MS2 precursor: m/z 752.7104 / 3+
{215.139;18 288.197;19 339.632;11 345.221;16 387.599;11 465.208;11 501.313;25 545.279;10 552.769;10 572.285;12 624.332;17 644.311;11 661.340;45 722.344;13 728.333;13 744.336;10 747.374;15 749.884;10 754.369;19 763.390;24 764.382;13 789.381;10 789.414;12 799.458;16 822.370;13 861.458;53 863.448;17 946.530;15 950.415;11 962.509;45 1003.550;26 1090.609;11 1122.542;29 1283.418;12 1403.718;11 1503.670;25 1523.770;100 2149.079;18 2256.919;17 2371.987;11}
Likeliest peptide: TIVKEVEFGMC[+57.0215]TVTC[+57.0215]GVGIR 99%
PTMs: carbamidomethylation on C11 and carbamidomethylation on C15 | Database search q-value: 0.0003 | Protein: Sperm acrosome membrane-associated protein 1 (Spaca1, Q9DA48)
Identified fragments: b2+ at 215.139, y2+ at 288.197, y3+ at 345.221, y5+ at 501.313, y10-H2O++ at 552.769, y6-NH3+ at 644.311, y6+ at 661.340, b14-H2O++ at 789.381, b7+ at 799.458, y8+ at 861.458, b8+ at 946.530, y9+ at 962.509, b9+ at 1003.550, y10+ at 1122.542

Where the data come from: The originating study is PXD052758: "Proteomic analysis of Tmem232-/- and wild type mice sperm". Biological source: Mus musculus. Sample conditions: material: sperm from caudal epididymis; time: 8 weeks old; multiplexed genotypes: Tmem232 knockout and wild type. The enzyme used for digestion was trypsin. Instrument = timsTOF Pro. Fragments with a clear isotope pattern were recalculated as singly charged ions.